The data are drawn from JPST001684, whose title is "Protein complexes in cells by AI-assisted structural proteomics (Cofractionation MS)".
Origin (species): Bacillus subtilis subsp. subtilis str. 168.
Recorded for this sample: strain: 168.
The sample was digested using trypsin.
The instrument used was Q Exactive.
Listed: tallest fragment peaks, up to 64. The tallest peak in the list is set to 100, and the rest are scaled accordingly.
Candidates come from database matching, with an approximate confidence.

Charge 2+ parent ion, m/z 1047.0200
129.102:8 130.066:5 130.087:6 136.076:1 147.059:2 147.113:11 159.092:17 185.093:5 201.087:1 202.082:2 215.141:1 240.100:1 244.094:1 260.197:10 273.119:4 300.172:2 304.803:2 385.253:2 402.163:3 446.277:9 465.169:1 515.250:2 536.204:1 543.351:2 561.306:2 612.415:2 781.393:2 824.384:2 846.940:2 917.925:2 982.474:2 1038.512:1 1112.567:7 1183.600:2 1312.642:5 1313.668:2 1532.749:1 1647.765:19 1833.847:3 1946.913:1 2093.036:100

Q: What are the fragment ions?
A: 147.113 -> y1; 260.197 -> y2; 446.277 -> y3; 561.306 -> y4; 781.393 -> y6; 202.082 -> b3; 273.119 -> b4; 402.163 -> b5; 515.250 -> b6; 1112.567 -> b11; 1183.600 -> b12; 1312.642 -> b13; 1532.749 -> b15; 1647.765 -> b16; 824.384 -> b16++; 1833.847 -> b17; 1946.913 -> b18; 129.102 -> y1-H2O; 130.087 -> y1-NH3; 1038.512 -> precursor-NH3++; 2093.036 -> precursor; 201.087 -> int AE; 300.172 -> int WI; 136.076 -> Y immonium; 159.092 -> W immonium

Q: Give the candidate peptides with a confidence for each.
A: SGGAELAQRLEAEGYDWIK
ID confidence: 0.99

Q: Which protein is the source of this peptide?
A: Vegetative protein 296 (sufC, P80866), residues 229 to 247.

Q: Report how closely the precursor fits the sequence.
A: The calculated m/z comes out at 1047.0185, for an error of +1.4 ppm.